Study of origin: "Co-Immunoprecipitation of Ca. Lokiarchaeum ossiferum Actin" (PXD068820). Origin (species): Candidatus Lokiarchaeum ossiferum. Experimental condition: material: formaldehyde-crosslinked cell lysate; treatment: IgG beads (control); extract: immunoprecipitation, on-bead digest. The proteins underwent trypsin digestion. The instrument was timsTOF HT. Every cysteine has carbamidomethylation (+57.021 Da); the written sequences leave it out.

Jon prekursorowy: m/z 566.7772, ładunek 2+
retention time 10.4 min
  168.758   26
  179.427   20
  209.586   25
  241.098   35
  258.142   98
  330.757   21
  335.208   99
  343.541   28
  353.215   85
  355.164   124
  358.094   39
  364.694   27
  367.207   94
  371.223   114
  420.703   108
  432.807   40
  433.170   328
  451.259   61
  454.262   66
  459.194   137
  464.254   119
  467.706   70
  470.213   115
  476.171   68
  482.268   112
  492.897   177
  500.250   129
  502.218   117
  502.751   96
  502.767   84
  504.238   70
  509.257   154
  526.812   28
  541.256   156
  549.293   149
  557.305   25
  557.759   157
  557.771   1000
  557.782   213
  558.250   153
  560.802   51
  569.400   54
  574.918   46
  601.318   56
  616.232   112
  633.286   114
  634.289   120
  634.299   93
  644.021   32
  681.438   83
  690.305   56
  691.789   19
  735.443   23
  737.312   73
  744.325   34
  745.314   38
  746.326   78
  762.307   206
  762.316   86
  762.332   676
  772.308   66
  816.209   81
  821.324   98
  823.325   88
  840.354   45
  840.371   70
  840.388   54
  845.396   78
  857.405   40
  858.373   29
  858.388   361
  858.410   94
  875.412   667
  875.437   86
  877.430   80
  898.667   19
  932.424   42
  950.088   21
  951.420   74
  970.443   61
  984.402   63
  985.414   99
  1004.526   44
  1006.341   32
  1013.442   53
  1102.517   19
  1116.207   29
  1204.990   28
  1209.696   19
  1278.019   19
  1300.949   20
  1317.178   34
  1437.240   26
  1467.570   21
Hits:
- EKIEENDQK (0.98)
Modified residues: none
Elemental formula: C46H77N13O20
Precursor error: -0.8 ppm
Intensity explained: 37%
Backbone bonds with an ion: 5 of 8
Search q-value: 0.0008
Source protein: HEAT repeat domain-containing protein (NEF87_000116, A0ABY6HMN7)
Location: 270-278
Taxon: Candidatus Lokiarchaeum
Precursor neutral mass: 1131.540 Da
Order not fixed by the main ion series: E1-K2, N6-D7, Q8-K9
Interpreted peaks: 258.142 -> b2 | 353.215 -> b3-H2O | 371.223 -> b3 | 482.268 -> b4-H2O | 504.238 -> y4 | 557.771 -> precursor-H2O 2+ | 633.286 -> y5 | 744.325 -> y6-H2O | 745.314 -> y6-NH3 | 762.332 -> y6 | 840.371 -> b7-H2O | 857.405 -> y7-H2O | 858.388 -> b7 | 875.412 -> y7